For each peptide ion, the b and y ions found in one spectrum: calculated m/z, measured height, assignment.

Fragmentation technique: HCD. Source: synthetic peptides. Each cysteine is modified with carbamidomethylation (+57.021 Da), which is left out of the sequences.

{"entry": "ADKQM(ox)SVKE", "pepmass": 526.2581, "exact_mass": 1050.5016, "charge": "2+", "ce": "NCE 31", "mass_to_charge": [148.0604, 187.0713, 276.1554, 315.1663, 433.2260, 443.2249, 452.7315, 490.7395, 609.2913, 677.2923, 737.3498, 776.3607, 865.4448, 904.4557], "height": [692, 154, 999, 77, 999, 154, 230, 615, 230, 154, 384, 768, 77, 77], "ann": ["y1", "b2", "y2", "b3", "y7²⁺", "b4", "b8²⁺", "y8²⁺", "y5", "b6", "y6", "b7", "y7", "b8"]}

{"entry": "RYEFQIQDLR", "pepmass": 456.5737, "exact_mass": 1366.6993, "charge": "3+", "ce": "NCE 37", "mass_to_charge": [175.1190, 288.2030, 320.1717, 403.2299, 449.2143, 531.2885, 596.2827, 644.3726, 724.3413, 772.4312, 837.4254], "height": [220, 999, 110, 160, 699, 380, 410, 230, 300, 20, 10], "ann": ["y1", "y2", "b2", "y3", "b3", "y4", "b4", "y5", "b5", "y6", "b6"]}

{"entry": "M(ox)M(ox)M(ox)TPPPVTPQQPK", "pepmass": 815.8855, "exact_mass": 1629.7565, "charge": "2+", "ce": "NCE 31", "mass_to_charge": [147.1128, 244.1656, 295.0781, 372.2242, 442.1135, 496.2822, 543.1611, 544.8086, 597.3355, 698.3832, 894.5043, 933.3879, 991.5571, 1034.4355, 1088.6099, 1189.6576, 1336.6930], "height": [30, 130, 250, 10, 100, 50, 210, 180, 300, 120, 120, 10, 270, 30, 999, 100, 40], "ann": ["y1", "y2", "b2", "y3", "b3", "y9²⁺", "b4", "y10²⁺", "y5", "y6", "y8", "b8", "y9", "b9", "y10", "y11", "y12"]}

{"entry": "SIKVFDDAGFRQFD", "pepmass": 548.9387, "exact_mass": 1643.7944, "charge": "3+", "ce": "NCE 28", "mass_to_charge": [134.0448, 201.1234, 281.1132, 329.2183, 345.6947, 356.6743, 385.1850, 403.2082, 409.1718, 420.7036, 428.2867, 438.7267, 467.2375, 565.2729, 575.3552, 618.8222, 682.8515, 690.3821, 712.3413, 722.8464, 756.3857, 769.3628, 805.4091, 840.3999, 876.4462, 933.4677, 955.4268], "height": [360, 170, 160, 50, 40, 50, 150, 220, 10, 80, 140, 80, 20, 320, 60, 80, 430, 100, 310, 200, 140, 999, 559, 90, 50, 70, 40], "ann": ["y1", "b2", "y2", "b3", "b6²⁺", "y5²⁺", "y6²⁺", "b7²⁺", "y3", "y7²⁺", "b4", "b8²⁺", "b9²⁺", "y4", "b5", "b11²⁺", "b12²⁺", "b6", "y5", "y12²⁺", "b13²⁺", "y6", "b7", "y7", "b8", "b9", "y8"]}

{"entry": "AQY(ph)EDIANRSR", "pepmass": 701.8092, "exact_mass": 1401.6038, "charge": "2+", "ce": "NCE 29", "mass_to_charge": [175.1190, 200.1030, 262.1510, 358.7117, 416.2252, 418.2521, 443.1326, 480.7465, 532.2950, 572.1752, 602.2614, 603.3322, 666.2906, 687.2021, 716.4162, 800.2863, 831.4431, 1141.4674, 1203.5154], "height": [430, 569, 260, 859, 659, 250, 430, 729, 280, 260, 589, 719, 270, 999, 919, 260, 340, 190, 490], "ann": ["y1", "b2", "y2", "y6²⁺", "y7²⁺", "y3", "b3", "y8²⁺", "y4", "b4", "y9²⁺", "y5", "y10²⁺", "b5", "y6", "b6", "y7", "b9", "y9"]}

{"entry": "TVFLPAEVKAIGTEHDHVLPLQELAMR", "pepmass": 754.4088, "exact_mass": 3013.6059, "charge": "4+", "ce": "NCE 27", "mass_to_charge": [201.1234, 348.1918, 461.2758, 479.2629, 490.2806, 619.3232, 653.8687, 747.3818, 779.9116, 852.1198, 889.8144, 923.4674, 938.8372, 957.5186, 980.0095, 1015.5280, 1029.5546, 1070.6027, 1079.5756, 1129.1097, 1277.6759], "height": [439, 197, 30, 61, 30, 30, 30, 30, 30, 863, 166, 76, 999, 136, 30, 61, 30, 45, 45, 30, 45], "ann": ["b2", "b3", "b4", "y8²⁺", "y4", "y5", "y11²⁺", "y6", "y13²⁺", "y23³⁺", "y24³⁺", "y16²⁺", "y25³⁺", "y8", "y17²⁺", "y18²⁺", "b19²⁺", "y9", "y19²⁺", "y20²⁺", "y23²⁺"]}

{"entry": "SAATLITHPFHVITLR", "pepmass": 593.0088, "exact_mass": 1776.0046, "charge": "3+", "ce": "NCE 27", "mass_to_charge": [159.0764, 175.1190, 230.1135, 288.2030, 331.1612, 369.7347, 389.2507, 398.2216, 444.2453, 491.7953, 502.3347, 557.3293, 560.3247, 588.8116, 601.4032, 610.8486, 638.3458, 658.3770, 667.3906, 723.9326, 738.4621, 745.4117, 774.4565, 809.9750, 845.4936, 885.5305, 982.5833, 1119.6422, 1220.6898], "height": [669, 80, 250, 20, 190, 60, 80, 20, 80, 240, 130, 40, 260, 40, 90, 490, 30, 50, 959, 799, 60, 20, 839, 999, 50, 60, 490, 60, 50], "ann": ["b2", "y1", "b3", "y2", "b4", "y6²⁺", "y3", "b8²⁺", "b5", "y8²⁺", "y4", "b6", "y9²⁺", "b11²⁺", "y5", "y10²⁺", "b12²⁺", "b7", "y11²⁺", "y12²⁺", "y6", "b14²⁺", "y13²⁺", "y14²⁺", "y15²⁺", "y7", "y8", "y9", "y10"]}

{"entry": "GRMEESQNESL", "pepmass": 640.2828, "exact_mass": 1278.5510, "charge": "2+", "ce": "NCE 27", "mass_to_charge": [132.1019, 214.1299, 219.1339, 345.1703, 348.1765, 409.6767, 462.2195, 466.6982, 474.2129, 531.2195, 574.7355, 603.2555, 690.2875, 818.3461, 932.3890, 1061.4316, 1148.4636], "height": [230, 60, 679, 40, 50, 70, 70, 190, 130, 500, 180, 360, 220, 709, 529, 999, 160], "ann": ["y1", "b2", "y2", "b3", "y3", "b7²⁺", "y4", "b8²⁺", "b4", "b9²⁺", "b10²⁺", "b5", "b6", "b7", "b8", "b9", "b10"]}

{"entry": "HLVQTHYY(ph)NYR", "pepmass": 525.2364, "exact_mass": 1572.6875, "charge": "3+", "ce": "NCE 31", "mass_to_charge": [175.1190, 251.1503, 338.1823, 350.2187, 358.6956, 429.6628, 440.2272, 452.2252, 478.2773, 498.1922, 548.7160, 561.7421, 579.3250, 612.7453, 618.7635, 662.2795, 695.2549, 716.3839, 718.8215, 858.3182, 995.3771, 1096.4248], "height": [140, 619, 60, 60, 210, 120, 40, 100, 80, 410, 330, 70, 170, 50, 100, 989, 430, 60, 779, 999, 260, 270], "ann": ["y1", "b2", "y2", "b3", "b6²⁺", "y5²⁺", "b7²⁺", "y3", "b4", "y6²⁺", "y7²⁺", "b8²⁺", "b5", "y8²⁺", "b9²⁺", "y9²⁺", "y4", "b6", "y10²⁺", "y5", "y6", "y7"]}

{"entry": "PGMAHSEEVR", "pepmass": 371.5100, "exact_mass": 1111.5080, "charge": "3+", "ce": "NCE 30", "mass_to_charge": [155.0815, 175.1190, 247.6126, 274.1874, 286.1220, 291.1287, 357.1591, 378.6854, 403.2299, 414.2039, 420.1713, 479.7242, 494.2180, 508.2349, 532.2725, 619.3046, 756.3635, 827.4006], "height": [140, 280, 160, 509, 170, 30, 120, 470, 170, 210, 10, 70, 30, 320, 230, 999, 270, 190], "ann": ["b2", "y1", "b5²⁺", "y2", "b3", "b6²⁺", "b4", "y6²⁺", "y3", "y7²⁺", "b8²⁺", "y8²⁺", "b5", "y9²⁺", "y4", "y5", "y6", "y7"]}

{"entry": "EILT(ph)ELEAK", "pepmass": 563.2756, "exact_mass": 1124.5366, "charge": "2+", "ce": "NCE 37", "mass_to_charge": [147.1128, 218.1499, 243.1339, 347.1925, 460.2766, 589.3192], "height": [719, 999, 240, 290, 529, 350], "ann": ["y1", "y2", "b2", "y3", "y4", "y5"]}

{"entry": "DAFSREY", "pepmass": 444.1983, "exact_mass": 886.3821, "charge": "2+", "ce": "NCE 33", "mass_to_charge": [182.0812, 187.0713, 351.1663, 467.2249, 554.2569, 577.2729, 701.3253, 706.3155, 772.3624], "height": [70, 180, 40, 90, 999, 20, 959, 20, 30], "ann": ["y1", "b2", "y5²⁺", "y3", "y4", "b5", "y5", "b6", "y6"]}

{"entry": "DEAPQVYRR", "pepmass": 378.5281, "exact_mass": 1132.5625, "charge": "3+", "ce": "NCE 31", "mass_to_charge": [175.1190, 245.0768, 297.1795, 316.1139, 361.2088, 409.7352, 445.2538, 494.2834, 509.7751, 593.3518, 721.4104], "height": [190, 240, 20, 10, 90, 999, 869, 30, 80, 30, 20], "ann": ["y1", "b2", "y4²⁺", "b3", "y5²⁺", "y6²⁺", "y7²⁺", "y3", "y8²⁺", "y4", "y5"]}

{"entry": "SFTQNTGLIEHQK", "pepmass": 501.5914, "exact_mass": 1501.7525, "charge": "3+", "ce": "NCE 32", "mass_to_charge": [147.1128, 235.1077, 275.1714, 327.6821, 336.1554, 384.2242, 412.2303, 412.7349, 463.2587, 520.2802, 541.2729, 584.3094, 634.8333, 654.3569, 767.4410, 824.4625, 925.5101, 1039.5531], "height": [130, 608, 304, 217, 87, 43, 608, 87, 130, 261, 869, 130, 782, 999, 261, 695, 348, 739], "ann": ["y1", "b2", "y2", "y5²⁺", "b3", "y6²⁺", "y3", "y7²⁺", "y8²⁺", "y9²⁺", "y4", "y10²⁺", "y11²⁺", "y5", "y6", "y7", "y8", "y9"]}